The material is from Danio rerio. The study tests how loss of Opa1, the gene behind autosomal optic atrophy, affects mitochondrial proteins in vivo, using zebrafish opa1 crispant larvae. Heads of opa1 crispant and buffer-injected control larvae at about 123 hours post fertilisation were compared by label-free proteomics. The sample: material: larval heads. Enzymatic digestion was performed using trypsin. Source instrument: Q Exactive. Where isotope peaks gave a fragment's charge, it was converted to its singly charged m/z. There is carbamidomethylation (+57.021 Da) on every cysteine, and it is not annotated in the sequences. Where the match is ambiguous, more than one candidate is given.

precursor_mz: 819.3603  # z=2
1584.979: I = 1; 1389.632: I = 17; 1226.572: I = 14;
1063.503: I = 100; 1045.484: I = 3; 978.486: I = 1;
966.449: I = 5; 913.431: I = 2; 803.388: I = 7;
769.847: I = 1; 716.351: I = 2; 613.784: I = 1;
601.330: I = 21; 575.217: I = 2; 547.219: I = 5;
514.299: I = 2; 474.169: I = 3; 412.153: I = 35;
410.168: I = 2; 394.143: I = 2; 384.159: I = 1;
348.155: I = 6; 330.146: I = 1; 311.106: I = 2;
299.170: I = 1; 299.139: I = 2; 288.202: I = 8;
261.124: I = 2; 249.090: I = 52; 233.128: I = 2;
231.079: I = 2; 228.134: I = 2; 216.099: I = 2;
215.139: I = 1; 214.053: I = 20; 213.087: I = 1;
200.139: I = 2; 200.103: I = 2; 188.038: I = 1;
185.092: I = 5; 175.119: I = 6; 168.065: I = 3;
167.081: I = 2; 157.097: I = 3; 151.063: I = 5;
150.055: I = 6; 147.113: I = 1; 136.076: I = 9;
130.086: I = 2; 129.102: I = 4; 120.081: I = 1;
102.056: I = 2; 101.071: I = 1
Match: TM[+15.9949]YYPYSDSPELR
Reliability: firm
Modifications: oxidation on M2
Formula: C73H104N16O25S
Matched intensity: 82%
Cleavages seen: 10 of 12
Order not fixed by the main ion series: T1-M2, P10-E11
Annotation: imm(E) (102.06), imm(Y) (136.08), y1 (175.12), b2-CH4SO (185.09), b2-H2O (231.08), internal YP-CO (233.13), b2 (249.09), internal YP (261.12), y2 (288.20), internal M[+15.9949]Y (311.11), b3-CH4SO (348.16), a3 (384.16), b3-H2O (394.14), b3 (412.15), internal M[+15.9949]YY (474.17), y4 (514.30), a4 (547.22), b4 (575.22), y5 (601.33), y10(2+) (613.78), y6 (716.35), y7 (803.39), y8 (966.45), y9-H2O (1045.48), y9 (1063.50), y10 (1226.57), y11 (1389.63)